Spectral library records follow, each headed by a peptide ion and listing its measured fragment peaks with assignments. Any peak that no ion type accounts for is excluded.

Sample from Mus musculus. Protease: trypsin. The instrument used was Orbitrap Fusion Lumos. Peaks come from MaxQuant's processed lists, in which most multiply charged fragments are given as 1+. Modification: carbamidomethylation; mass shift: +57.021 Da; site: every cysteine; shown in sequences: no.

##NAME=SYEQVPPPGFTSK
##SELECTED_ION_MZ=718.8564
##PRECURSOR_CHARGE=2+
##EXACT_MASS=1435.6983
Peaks
[929.504,7](y9) [830.438,100](y8) [812.430,3](y8-H2O) [733.386,14](y7) [636.334,6](y6) [607.271,6](b5) [589.259,1](b5-H2O) [579.277,2](a5) [508.203,12](b4) [490.191,1](b4-H2O)
[415.725,3](y8^2) [380.145,7](b3) [367.199,1](y7^2) [258.108,10](int EQ) [251.102,8](b2) [240.097,6](int EQ-H2O) [223.107,9](a2) [136.075,3](immonium Y)
END
Chance of being right: 0.99